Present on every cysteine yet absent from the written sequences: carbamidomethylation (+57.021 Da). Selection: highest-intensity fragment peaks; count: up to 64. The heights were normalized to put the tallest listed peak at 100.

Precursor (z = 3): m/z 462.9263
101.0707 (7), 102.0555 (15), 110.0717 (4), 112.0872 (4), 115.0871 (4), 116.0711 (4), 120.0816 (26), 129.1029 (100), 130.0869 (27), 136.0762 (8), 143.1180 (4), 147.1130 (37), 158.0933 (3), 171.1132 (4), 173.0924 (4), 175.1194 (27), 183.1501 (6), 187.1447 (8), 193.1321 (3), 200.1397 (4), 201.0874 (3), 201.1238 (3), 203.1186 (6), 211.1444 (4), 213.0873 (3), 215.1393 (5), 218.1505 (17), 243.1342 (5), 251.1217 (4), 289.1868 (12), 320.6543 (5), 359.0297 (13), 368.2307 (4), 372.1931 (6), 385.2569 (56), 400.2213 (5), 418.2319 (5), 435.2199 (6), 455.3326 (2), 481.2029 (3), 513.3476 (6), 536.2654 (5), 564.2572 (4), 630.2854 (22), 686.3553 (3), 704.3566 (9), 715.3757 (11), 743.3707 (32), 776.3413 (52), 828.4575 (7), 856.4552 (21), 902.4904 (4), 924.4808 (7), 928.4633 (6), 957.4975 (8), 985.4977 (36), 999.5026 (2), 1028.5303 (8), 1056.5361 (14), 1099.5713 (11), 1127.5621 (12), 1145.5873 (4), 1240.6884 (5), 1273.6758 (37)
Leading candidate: IGASREEIIEAAK (0.99)
Chemical formula: C59H103N17O21; Precursor error: +4.1 ppm; Explained intensity: 45%; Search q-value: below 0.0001; Neutral mass: 1385.757 Da; Order taken from the database: A3-R5
Ions assigned: {"102.0555": "imm. E", "112.0872": "imm. R-NH3", "129.1029": "y1-H2O+", "130.0869": "y1-NH3+", "143.1180": "a2+", "147.1130": "y1+", "171.1132": "b2+", "200.1397": "y2-H2O+", "201.1238": "y2-NH3+", "218.1505": "y2+", "289.1868": "y3+", "372.1931": "b7++", "400.2213": "y4-H2O+", "418.2319": "y4+", "715.3757": "a7+", "743.3707": "b7+", "828.4575": "a8+", "856.4552": "b8+", "902.4904": "y8+", "1273.6758": "y12+"}
Probably mixed in: FMREPDVKPLR, 3+, precursor 463.26. Ions: y1+ 175.1194, y3+ 385.2569, b3+ 435.2199, b4+ 564.2572, b6+ 776.3413, y10+ 1240.6884

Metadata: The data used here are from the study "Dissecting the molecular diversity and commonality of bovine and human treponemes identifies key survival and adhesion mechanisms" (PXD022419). Recorded for this sample: material: cell pellet. Proteins were digested with trypsin. Instrument of acquisition: Q Exactive.